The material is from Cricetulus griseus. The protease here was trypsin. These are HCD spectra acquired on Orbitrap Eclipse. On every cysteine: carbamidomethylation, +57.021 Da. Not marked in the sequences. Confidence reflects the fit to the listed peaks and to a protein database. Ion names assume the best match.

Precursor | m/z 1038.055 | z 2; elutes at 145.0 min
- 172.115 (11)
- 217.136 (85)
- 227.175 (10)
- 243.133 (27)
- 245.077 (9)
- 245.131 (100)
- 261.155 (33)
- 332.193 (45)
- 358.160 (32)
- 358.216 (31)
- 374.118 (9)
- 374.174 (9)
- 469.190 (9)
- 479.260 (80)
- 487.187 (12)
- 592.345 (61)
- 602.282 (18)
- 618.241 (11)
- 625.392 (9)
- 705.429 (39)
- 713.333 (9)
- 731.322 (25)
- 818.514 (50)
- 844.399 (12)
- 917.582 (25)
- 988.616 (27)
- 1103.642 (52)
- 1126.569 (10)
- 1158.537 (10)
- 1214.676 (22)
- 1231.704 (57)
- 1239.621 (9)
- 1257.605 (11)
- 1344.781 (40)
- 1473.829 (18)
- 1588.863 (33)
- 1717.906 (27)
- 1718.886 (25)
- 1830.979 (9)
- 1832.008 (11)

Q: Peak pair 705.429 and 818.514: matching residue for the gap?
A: They sit 113.085 apart, and that matches leucine or isoleucine (L/I) (residue mass 113.084).

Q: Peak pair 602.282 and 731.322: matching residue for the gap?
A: The difference is 129.040, which corresponds to glutamate (E), residue mass 129.043.

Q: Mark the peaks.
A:
mz,ion
261.155,y2
332.193,y3
479.260,y4
592.345,y5
705.429,y6
818.514,y7
917.582,y8
988.616,y9
1103.642,y10
1231.704,y11
1344.781,y12
1473.829,y13
1588.863,y14
1717.906,y15
1830.979,y16
245.131,b2
358.216,b3
602.282,b5
731.322,b6
1158.537,b10
1257.605,b11
1214.676,y11-17
217.136,a2
227.175,int. LL
243.133,int. LE
245.077,int. ED
358.160,int. LED
374.118,int. EDE

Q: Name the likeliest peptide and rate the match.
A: MLLEDELQDAVLLLFANK (very strong)